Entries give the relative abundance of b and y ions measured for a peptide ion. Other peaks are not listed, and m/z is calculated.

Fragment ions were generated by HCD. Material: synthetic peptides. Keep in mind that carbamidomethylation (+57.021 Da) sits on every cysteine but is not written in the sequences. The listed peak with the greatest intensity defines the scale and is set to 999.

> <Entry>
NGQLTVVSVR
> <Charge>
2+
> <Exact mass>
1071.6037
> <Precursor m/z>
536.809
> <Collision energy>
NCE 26
|m/e|INTENSITY|Ion|
|---:|---:|---:|
|172.07|110|b(2)|
|175.12|50|y(1)|
|274.19|40|y(2)|
|300.13|619|b(3)|
|361.22|230|y(3)|
|413.21|160|b(4)|
|451.28|50|y(8)²⁺|
|460.29|400|y(4)|
|479.79|10|y(9)²⁺|
|514.26|40|b(5)|
|559.36|370|y(5)|
|613.33|20|b(6)|
|660.40|999|y(6)|
|773.49|899|y(7)|
|901.55|80|y(8)|
|958.57|40|y(9)|

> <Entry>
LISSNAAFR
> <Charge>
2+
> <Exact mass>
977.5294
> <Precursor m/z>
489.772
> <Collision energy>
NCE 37
|m/e|INTENSITY|Ion|
|---:|---:|---:|
|175.12|110|y(1)|
|227.18|80|b(2)|
|322.19|30|y(2)|
|393.22|40|y(3)|
|464.26|50|y(4)|
|578.30|60|y(5)|
|665.34|110|y(6)|
|752.37|999|y(7)|
|865.45|90|y(8)|

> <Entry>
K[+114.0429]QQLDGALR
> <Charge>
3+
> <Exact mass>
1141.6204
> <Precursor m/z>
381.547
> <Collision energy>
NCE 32
|m/e|INTENSITY|Ion|
|---:|---:|---:|
|175.12|659|y(1)|
|186.11|50|b(2)²⁺|
|288.20|360|y(2)|
|359.24|80|y(3)|
|371.20|190|b(2)|
|416.26|999|y(4)|
|499.26|440|b(3)|
|531.29|849|y(5)|
|644.37|200|y(6)|
|772.43|70|y(7)|

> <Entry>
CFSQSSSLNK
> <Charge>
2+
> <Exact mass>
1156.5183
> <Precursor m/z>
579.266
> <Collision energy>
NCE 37
|m/e|INTENSITY|Ion|
|---:|---:|---:|
|147.11|280|y(1)|
|261.16|829|y(2)|
|308.11|490|b(2)|
|374.24|250|y(3)|
|395.14|440|b(3)|
|461.27|320|y(4)|
|523.20|20|b(4)|
|548.30|320|y(5)|
|635.34|699|y(6)|
|763.39|160|y(7)|
|850.43|999|y(8)|
|997.49|110|y(9)|